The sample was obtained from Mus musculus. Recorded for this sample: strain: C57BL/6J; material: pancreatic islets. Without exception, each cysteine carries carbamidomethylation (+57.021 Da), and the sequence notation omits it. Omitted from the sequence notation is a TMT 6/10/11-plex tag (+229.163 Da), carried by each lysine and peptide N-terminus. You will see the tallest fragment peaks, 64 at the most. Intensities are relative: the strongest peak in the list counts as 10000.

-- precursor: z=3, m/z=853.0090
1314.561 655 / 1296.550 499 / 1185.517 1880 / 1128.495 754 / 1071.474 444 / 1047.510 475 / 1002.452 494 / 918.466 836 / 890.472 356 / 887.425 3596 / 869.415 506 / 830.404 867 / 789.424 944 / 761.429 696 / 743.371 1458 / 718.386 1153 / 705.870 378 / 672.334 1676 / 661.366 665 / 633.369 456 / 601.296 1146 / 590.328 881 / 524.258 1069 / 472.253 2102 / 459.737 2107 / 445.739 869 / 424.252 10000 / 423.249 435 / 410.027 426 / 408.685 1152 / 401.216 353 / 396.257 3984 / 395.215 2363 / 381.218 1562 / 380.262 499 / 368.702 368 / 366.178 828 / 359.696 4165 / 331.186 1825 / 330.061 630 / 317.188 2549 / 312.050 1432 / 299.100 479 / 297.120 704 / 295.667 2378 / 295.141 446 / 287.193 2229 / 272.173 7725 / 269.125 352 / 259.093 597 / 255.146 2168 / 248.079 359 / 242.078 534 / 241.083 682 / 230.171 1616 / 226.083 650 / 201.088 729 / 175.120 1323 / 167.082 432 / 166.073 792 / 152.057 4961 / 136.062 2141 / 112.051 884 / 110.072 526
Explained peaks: y1 +R 175.12, y2 +P 272.17, y3 +E 401.22, y4 +A 472.25, y5 +E 601.30, y6 +A 672.33, y7 +A 743.37, y8 +S 830.40, y10 +DG 1002.45, b1 +G 287.19, b2 +H 424.25, b6++ 408.69, y2-NH3 255.15, y11-H3PO4 1071.47, y12-H3PO4 1128.50, y13-H3PO4 1185.52, y14-H3PO4 1314.56, b4-H3PO4 590.33, b4-H3PO4++ 295.67, b5-H3PO4 661.37, b5-H3PO4++ 331.19, b6-H3PO4 718.39, b6-H3PO4++ 359.70, b7-H3PO4 789.42, b7-H3PO4++ 395.22, b8-H3PO4 918.47, b8-H3PO4++ 459.74, b9-H3PO4 1047.51, b9-H3PO4++ 524.26, a2 396.26, int AE 201.09, int EE-H2O 241.08, int EE 259.09, imm. H 110.07, cleaved tag 230.17
Best hit: GHPS(+79.97)AGAEEEGGS(+79.97)DGSAAEAEPR (99%)
Chemical formula: C93[13C]4H152N29[15N]O47P2
Theoretical neutral mass: 2556.0006 Da
Precursor error: +1.8 ppm
Share of listed intensity explained: 69%
Bond coverage: 12 of 22
Taxon: Mus musculus
Neutral mass: 2556.005 Da
Residues whose order the peaks leave open: P3-G6, A7-S13, D14-G15